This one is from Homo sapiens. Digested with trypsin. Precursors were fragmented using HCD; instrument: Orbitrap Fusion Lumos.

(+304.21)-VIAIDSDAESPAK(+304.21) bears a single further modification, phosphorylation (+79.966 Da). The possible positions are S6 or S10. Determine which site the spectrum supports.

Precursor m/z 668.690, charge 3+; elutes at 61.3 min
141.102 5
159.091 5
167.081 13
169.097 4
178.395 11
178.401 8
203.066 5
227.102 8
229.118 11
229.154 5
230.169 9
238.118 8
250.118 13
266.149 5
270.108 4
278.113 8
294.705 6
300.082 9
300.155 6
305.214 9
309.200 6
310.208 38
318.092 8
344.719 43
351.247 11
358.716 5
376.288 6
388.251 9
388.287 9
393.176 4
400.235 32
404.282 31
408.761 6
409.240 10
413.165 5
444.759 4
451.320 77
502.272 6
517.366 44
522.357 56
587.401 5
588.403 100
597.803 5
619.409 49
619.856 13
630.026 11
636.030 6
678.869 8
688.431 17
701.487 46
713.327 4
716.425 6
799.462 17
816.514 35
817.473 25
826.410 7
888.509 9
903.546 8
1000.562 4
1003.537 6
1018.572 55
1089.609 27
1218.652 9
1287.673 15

The modification sits at S10, so the peptide is (+304.21)-VIAIDSDAES(+79.97)PAK(+304.21). It is S10, and not S6, that fits b7 at 1018.572, b8 at 1089.609 and b9 at 1218.652.

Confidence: 99%
Peak annotations: 451.320 = y1 | 522.357 = y2 | 619.409 = y3 | 310.208 = y3++ | 404.282 = b1 | 517.366 = b2 | 588.403 = b3 | 701.487 = b4 | 816.514 = b5 | 903.546 = b6 | 1018.572 = b7 | 1089.609 = b8 | 1218.652 = b9 | 688.431 = y4-H3PO4 | 344.719 = y4-H3PO4++ | 817.473 = y5-H3PO4 | 409.240 = y5-H3PO4++ | 888.509 = y6-H3PO4 | 444.759 = y6-H3PO4++ | 1003.537 = y7-H3PO4 | 502.272 = y7-H3PO4++ | 1000.562 = b7-H2O | 1287.673 = b10-H3PO4 | 376.288 = a1 | 636.030 = p-H3PO4+++ | 141.102 = internal PA-CO | 169.097 = internal PA | 203.066 = internal DS | 229.118 = internal ID | 300.082 = internal DSD-H2O | 300.155 = internal AID | 318.092 = internal DSD | 305.214 = whole tag